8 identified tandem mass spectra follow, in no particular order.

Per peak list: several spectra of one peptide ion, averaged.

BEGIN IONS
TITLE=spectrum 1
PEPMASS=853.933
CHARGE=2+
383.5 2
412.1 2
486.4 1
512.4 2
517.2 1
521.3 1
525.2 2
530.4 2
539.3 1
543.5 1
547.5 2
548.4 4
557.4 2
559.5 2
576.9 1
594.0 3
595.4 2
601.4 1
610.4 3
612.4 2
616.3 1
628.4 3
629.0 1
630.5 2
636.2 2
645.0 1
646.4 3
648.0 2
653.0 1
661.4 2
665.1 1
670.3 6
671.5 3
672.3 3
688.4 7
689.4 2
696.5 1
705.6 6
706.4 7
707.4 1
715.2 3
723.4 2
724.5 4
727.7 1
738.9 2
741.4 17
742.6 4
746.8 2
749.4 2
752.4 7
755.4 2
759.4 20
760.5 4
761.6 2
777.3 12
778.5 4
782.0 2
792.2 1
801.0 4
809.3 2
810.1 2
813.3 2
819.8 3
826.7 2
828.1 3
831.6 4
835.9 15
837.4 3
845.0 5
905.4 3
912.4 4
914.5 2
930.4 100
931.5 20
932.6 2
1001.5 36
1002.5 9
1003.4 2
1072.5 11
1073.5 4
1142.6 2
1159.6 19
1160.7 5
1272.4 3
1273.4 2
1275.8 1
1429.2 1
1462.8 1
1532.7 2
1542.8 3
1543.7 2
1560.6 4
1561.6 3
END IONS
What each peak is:
* 930.4 = y_9
* 1001.5 = y_10 +A
* 1072.5 = y_11 +A
* 1159.6 = y_12 +S
* 548.4 = b_5
* 706.4 = b_7 +SA
* 777.3 = b_8 +A
* 1560.6 = b_16
* 912.4 = y_9-H2O
* 759.4 = b_8-H2O
* 1542.8 = b_16-H2O
* 845.0 = precursor-H2O++
* 707.4 = b_7 13C
* 760.5 = b_8-H2O 13C
* 931.5 = y_9 13C
* 1073.5 = y_11 13C
* 1561.6 = b_16 13C
Putative peptide: IFSSLSAAPQGTDDAVK - firm
Elemental formula: C74H119N19O27; Residues whose order the peaks leave open: I1-L5, P9-V16

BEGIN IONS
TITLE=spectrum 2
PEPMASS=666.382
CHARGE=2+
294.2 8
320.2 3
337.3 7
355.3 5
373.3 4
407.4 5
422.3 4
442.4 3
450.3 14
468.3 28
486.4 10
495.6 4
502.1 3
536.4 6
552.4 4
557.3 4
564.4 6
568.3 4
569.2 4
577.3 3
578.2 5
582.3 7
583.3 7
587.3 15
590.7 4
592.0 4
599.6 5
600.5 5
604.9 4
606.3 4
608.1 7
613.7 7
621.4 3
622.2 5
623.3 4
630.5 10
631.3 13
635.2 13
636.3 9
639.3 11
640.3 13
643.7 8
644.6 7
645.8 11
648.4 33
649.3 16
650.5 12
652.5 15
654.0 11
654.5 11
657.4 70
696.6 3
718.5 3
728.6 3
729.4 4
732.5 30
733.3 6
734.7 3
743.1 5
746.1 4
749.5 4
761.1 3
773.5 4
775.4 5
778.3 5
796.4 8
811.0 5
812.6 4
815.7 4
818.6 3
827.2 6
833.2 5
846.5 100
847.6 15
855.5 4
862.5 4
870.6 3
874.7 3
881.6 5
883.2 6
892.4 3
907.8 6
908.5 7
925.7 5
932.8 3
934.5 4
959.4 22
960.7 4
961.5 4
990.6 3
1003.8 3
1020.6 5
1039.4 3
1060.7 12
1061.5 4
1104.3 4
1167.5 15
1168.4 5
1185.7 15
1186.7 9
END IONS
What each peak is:
* 294.2 = y_2 +FK
* 407.4 = y_3 +L
* 536.4 = y_4 +E
* 635.2 = y_5 +V
* 732.5 = y_6 +P
* 846.5 = y_7 +N
* 959.4 = y_8 +I
* 1060.7 = y_9 +T
* 587.3 = y_10++ +L
* 373.3 = b_4
* 486.4 = b_5 +I
* 796.4 = b_8 +NPV
* 1185.7 = b_11 +ELF
* 355.3 = b_4-H2O
* 468.3 = b_5-H2O
* 582.3 = b_6-H2O
* 908.5 = b_9-NH3
* 1020.6 = b_10-H2O
* 657.4 = precursor-H2O++
* 847.6 = y_7 13C
* 1061.5 = y_9 13C
* 1186.7 = b_11 13C
Putative peptide: GTLTINPVELFK - firm
Elemental formula: C62H102N14O18; Residues whose order the peaks leave open: G1-T2

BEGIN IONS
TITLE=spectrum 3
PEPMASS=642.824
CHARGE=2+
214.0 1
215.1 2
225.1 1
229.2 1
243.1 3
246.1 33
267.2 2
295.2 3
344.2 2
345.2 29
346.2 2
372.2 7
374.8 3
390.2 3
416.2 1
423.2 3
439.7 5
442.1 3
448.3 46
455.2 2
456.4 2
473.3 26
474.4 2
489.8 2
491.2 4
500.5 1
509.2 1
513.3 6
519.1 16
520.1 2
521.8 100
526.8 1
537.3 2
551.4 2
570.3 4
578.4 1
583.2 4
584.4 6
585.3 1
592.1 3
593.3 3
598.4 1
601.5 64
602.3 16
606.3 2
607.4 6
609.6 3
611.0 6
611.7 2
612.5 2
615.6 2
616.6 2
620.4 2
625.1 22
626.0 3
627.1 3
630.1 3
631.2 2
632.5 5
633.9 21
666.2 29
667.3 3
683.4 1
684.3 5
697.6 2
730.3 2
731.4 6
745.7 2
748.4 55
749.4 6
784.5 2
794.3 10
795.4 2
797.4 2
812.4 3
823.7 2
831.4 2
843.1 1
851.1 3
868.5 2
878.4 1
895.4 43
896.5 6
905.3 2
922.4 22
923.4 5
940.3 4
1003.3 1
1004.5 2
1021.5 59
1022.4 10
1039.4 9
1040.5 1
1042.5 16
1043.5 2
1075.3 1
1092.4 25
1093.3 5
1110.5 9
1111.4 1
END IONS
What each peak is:
* 246.1 = y_2 +AR
* 345.2 = y_3 +V
* 473.3 = y_4 +Q
* 601.5 = y_5 +Q
* 748.4 = y_6 +M(+15.99)
* 374.8 = y_6++
* 895.4 = y_7 +F
* 448.3 = y_7++
* 1042.5 = y_8 +F
* 521.8 = y_8++
* 243.1 = b_2 +EL
* 390.2 = b_3 +F
* 684.3 = b_5 +FM(+15.99)
* 812.4 = b_6 +Q
* 940.3 = b_7 +Q
* 1039.4 = b_8 +V
* 1110.5 = b_9 +A
* 731.4 = y_6-NH3
* 372.2 = b_3-H2O
* 519.1 = b_4-H2O
* 666.2 = b_5-H2O
* 794.3 = b_6-H2O
* 922.4 = b_7-H2O
* 1021.5 = b_8-H2O
* 1092.4 = b_9-H2O
* 215.1 = a_2
* 633.9 = precursor-H2O++
* 474.4 = y_4 13C
* 520.1 = b_4-H2O 13C
* 667.3 = b_5-H2O 13C
* 749.4 = y_6 13C
* 896.5 = y_7 13C
* 1040.5 = b_8 13C
* 1043.5 = y_8 13C
* 1093.3 = b_9-H2O 13C
* 1111.4 = b_9 13C
Putative peptide: ELFFM(+15.99)QQVAR - firm
Elemental formula: C58H89N15O16S; Residues whose order the peaks leave open: E1-L2

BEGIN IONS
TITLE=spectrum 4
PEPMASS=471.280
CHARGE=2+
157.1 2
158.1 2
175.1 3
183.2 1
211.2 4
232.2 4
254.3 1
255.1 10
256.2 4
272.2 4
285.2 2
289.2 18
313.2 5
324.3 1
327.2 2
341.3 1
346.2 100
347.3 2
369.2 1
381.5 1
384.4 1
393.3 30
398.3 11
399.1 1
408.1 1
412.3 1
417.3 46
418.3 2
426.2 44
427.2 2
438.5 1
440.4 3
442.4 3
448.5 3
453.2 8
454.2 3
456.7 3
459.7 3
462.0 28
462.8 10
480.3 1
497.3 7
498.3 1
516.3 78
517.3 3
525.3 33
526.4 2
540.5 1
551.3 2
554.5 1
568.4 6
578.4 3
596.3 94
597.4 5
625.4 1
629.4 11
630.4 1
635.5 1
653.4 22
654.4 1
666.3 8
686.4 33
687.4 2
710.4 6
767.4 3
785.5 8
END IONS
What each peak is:
* 175.1 = y_1 +R
* 232.2 = y_2 +G
* 289.2 = y_3 +G
* 346.2 = y_4 +G
* 417.3 = y_5 +A
* 516.3 = y_6 +V
* 629.4 = y_7 +I
* 686.4 = y_8 +G
* 785.5 = y_9 +V
* 393.3 = y_9++
* 256.2 = b_3 +GVV
* 313.2 = b_4 +G
* 426.2 = b_5 +I
* 525.3 = b_6 +V
* 596.3 = b_7 +A
* 653.4 = b_8 +G
* 710.4 = b_9 +G
* 272.2 = y_3-NH3
* 578.4 = b_7-H2O
* 285.2 = a_4
* 398.3 = a_5
* 568.4 = a_7
* 418.3 = y_5 13C
* 427.2 = b_5 13C
* 517.3 = y_6 13C
* 526.4 = b_6 13C
* 597.4 = b_7 13C
* 630.4 = y_7 13C
* 654.4 = b_8 13C
* 687.4 = y_8 13C
Putative peptide: GVVGIVAGGGR - firm
Elemental formula: C40H72N14O12; Residues whose order the peaks leave open: G1-V2

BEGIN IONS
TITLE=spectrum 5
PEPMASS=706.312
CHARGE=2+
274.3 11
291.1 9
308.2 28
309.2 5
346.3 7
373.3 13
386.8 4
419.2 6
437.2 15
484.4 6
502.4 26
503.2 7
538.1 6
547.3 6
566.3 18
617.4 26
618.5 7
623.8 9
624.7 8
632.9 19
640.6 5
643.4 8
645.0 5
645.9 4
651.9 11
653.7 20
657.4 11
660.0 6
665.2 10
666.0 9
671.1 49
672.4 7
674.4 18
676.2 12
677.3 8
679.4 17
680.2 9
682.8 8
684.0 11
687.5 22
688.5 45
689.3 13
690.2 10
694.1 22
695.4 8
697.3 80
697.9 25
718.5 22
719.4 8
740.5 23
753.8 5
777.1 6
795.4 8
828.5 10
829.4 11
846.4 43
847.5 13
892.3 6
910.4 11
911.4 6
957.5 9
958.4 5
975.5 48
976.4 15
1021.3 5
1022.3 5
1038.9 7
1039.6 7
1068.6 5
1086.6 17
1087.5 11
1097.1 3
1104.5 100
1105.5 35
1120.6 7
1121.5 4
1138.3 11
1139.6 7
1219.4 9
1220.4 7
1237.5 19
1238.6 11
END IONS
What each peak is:
* 274.3 = y_2 +VR
* 373.3 = y_3 +V
* 502.4 = y_4 +E
* 617.4 = y_5 +D
* 718.5 = y_6 +T
* 846.4 = y_7 +Q
* 975.5 = y_8 +E
* 1104.5 = y_9 +E
* 632.9 = y_10++ +C(+57.02)
* 308.2 = b_2 +FC(+57.02)
* 437.2 = b_3 +E
* 566.3 = b_4 +E
* 694.1 = b_5 +Q
* 795.4 = b_6 +T
* 910.4 = b_7 +D
* 1039.6 = b_8 +E
* 1138.3 = b_9 +V
* 1237.5 = b_10 +V
* 484.4 = y_4-H2O
* 828.5 = y_7-H2O
* 829.4 = y_7-NH3
* 957.5 = y_8-H2O
* 1086.6 = y_9-H2O
* 419.2 = b_3-H2O
* 676.2 = b_5-H2O
* 892.3 = b_7-H2O
* 1021.3 = b_8-H2O
* 1120.6 = b_9-H2O
* 1219.4 = b_10-H2O
* 538.1 = a_4
* 697.3 = precursor-H2O++
* 503.2 = y_4 13C
* 618.5 = y_5 13C
* 719.4 = y_6 13C
* 847.5 = y_7 13C
* 911.4 = b_7 13C
* 976.4 = y_8 13C
* 1087.5 = y_9-H2O 13C
* 1105.5 = y_9 13C
* 1238.6 = b_10 13C
Putative peptide: FC(+57.02)EEQTDEVVR - firm
Elemental formula: C58H90N16O23S; Residues whose order the peaks leave open: none

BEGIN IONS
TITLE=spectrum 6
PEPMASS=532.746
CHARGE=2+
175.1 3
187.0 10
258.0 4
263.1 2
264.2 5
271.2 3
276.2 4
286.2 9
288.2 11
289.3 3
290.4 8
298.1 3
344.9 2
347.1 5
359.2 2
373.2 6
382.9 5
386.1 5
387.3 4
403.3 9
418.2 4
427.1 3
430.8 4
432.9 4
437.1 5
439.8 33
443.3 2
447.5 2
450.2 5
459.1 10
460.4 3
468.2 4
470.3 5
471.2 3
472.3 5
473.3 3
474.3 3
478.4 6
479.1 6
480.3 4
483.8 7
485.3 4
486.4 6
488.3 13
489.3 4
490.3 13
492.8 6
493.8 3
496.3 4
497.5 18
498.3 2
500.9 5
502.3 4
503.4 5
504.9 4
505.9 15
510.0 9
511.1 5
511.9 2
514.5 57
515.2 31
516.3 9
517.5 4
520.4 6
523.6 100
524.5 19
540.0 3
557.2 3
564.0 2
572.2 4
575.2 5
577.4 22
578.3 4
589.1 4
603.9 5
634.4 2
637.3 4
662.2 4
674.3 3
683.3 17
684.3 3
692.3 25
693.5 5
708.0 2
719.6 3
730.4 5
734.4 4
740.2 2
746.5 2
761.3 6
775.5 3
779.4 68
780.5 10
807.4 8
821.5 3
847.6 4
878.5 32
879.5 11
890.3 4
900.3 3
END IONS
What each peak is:
* 175.1 = y_1 +R
* 403.3 = y_3 +ID
* 490.3 = y_4 +S
* 577.4 = y_5 +S
* 692.3 = y_6 +D
* 779.4 = y_7 +S
* 878.5 = y_8 +V
* 439.8 = y_8++
* 187.0 = b_2 +GE
* 286.2 = b_3 +V
* 373.2 = b_4 +S
* 488.3 = b_5 +D
* 575.2 = b_6 +S
* 775.5 = b_8 +SI
* 472.3 = y_4-H2O
* 470.3 = b_5-H2O
* 523.6 = precursor-H2O++
* 489.3 = b_5 13C
* 578.3 = y_5 13C
* 780.5 = y_7 13C
* 879.5 = y_8 13C
Putative peptide: GEVSDSSIDR - firm
Elemental formula: C41H69N13O20; Residues whose order the peaks leave open: G1-E2

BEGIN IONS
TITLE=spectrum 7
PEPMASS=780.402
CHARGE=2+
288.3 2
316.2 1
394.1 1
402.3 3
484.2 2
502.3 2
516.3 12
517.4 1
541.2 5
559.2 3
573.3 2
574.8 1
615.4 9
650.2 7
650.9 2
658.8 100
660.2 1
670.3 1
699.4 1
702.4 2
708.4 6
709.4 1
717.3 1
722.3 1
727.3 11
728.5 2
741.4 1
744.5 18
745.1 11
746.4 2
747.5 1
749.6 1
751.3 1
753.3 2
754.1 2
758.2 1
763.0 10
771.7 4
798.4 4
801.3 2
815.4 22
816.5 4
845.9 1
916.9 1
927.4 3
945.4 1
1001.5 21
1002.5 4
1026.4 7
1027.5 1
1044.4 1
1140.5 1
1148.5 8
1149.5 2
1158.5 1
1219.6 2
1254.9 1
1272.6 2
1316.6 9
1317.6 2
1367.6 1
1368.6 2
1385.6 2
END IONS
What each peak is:
* 402.3 = y_3 +NLR
* 516.3 = y_4 +N
* 615.4 = y_5 +V
* 744.5 = y_6 +E
* 815.4 = y_7 +A
* 1001.5 = y_8 +W
* 1148.5 = y_9 +F
* 1316.6 = y_11 +PA
* 658.8 = y_11++
* 708.4 = y_12++ +V
* 559.2 = b_6
* 745.1 = b_7 +W
* 541.2 = b_6-H2O
* 927.4 = b_9-H2O
* 1026.4 = b_10-H2O
* 1368.6 = b_13-NH3
* 727.3 = b_7-H2O or y_6-NH3
* 517.4 = y_4 13C
* 1002.5 = y_8 13C
* 1027.5 = b_10-H2O 13C
* 1149.5 = y_9 13C
* 1317.6 = y_11 13C
Putative peptide: GSVPAFWAEVNNLR - firm
Elemental formula: C71H106N20O20; Residues whose order the peaks leave open: G1-S2, P4-A5, N12-R14

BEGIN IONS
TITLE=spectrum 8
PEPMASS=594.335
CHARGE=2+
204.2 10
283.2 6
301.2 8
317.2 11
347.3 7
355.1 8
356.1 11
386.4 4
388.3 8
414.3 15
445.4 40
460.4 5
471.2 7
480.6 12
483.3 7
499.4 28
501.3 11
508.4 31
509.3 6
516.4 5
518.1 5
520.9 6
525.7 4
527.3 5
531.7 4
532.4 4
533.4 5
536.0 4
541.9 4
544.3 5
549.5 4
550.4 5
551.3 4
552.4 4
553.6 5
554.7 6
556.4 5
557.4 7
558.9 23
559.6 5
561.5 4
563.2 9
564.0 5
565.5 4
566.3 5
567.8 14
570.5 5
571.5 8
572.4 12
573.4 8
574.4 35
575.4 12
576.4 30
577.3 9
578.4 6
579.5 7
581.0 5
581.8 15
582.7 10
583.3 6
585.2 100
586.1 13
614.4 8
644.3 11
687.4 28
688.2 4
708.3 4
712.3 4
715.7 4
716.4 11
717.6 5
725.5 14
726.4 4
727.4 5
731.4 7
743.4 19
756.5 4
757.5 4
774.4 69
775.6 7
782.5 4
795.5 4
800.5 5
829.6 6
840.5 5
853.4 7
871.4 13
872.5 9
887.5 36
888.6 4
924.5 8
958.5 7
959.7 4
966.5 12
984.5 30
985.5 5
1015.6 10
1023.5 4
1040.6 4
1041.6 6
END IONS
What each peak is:
* 204.2 = y_2 +GK
* 317.2 = y_3 +L
* 388.3 = y_4 +A
* 445.4 = y_5 +G
* 574.4 = y_6 +E
* 687.4 = y_7 +L
* 774.4 = y_8 +S
* 887.5 = y_9 +L
* 1015.6 = y_10 +Q
* 508.4 = y_10++
* 558.9 = y_11++ +T
* 301.2 = b_3 +ATQ
* 414.3 = b_4 +L
* 501.3 = b_5 +S
* 614.4 = b_6 +L
* 743.4 = b_7 +E
* 800.5 = b_8 +G
* 871.4 = b_9 +A
* 984.5 = b_10 +L
* 1041.6 = b_11 +G
* 756.5 = y_8-H2O
* 499.4 = y_10-H2O++
* 283.2 = b_3-H2O
* 483.3 = b_5-H2O
* 853.4 = b_9-H2O
* 966.5 = b_10-H2O
* 1023.5 = b_11-H2O
* 585.2 = precursor-H2O++
* 575.4 = y_6 13C
* 775.6 = y_8 13C
* 872.5 = b_9 13C
* 888.6 = y_9 13C
* 985.5 = b_10 13C
Putative peptide: ATQLSLEGALGK - firm
Elemental formula: C51H90N14O18; Residues whose order the peaks leave open: none

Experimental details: The sample under study is from Schizosaccharomyces pombe. The fragments were produced by CID. MS2 resolution: low (0.5 m/z tolerance).